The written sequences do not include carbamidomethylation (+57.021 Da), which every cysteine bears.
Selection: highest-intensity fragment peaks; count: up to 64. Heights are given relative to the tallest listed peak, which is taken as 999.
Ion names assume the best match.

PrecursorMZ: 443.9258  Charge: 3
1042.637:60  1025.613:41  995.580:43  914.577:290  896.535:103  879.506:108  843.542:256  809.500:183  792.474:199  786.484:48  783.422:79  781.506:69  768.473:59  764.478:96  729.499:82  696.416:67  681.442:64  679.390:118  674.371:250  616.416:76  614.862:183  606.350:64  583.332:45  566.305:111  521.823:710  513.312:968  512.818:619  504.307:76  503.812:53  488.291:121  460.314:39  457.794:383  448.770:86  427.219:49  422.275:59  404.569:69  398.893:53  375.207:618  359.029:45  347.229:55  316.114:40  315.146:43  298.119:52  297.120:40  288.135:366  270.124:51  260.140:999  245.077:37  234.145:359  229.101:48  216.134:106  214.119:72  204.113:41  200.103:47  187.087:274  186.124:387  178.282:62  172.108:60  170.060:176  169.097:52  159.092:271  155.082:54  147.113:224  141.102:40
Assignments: y1 147.113; y2 234.145; y3 347.229; y4 460.314; y5 616.416; y6 729.499; y7 843.542; y7++ 422.275; y8 914.577; y8++ 457.794; y9 1042.637; y9++ 521.823; y10++ 614.862; b2 288.135; y2-H2O 216.134; y9-NH3 1025.613; y9-H2O++ 512.818; y9-NH3++ 513.312; y10-NH3++ 606.350; b2-H2O 270.124; b7-NH3++ 427.219; b10-H2O++ 583.332; a2 260.140; QA-CO internal 172.108; QA internal 200.103; WQ internal 315.146; immonium W 159.092
Best hit: TWQANLRLISK
Conf.: 0.99
PTMs: none | Error: -0.7 ppm | Intensity explained: 61% | Cleavages seen: 10 of 10 | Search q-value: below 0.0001 | Measured neutral mass: 1328.756 Da | Order taken from the database: none

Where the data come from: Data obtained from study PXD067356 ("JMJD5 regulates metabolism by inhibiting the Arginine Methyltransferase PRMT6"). Species in the dataset: Homo sapiens and Mus musculus. Recorded for this sample: genotype: JMJD5 wild type. Peptides were generated by digestion with trypsin. These are HCD spectra acquired on Orbitrap Fusion Lumos.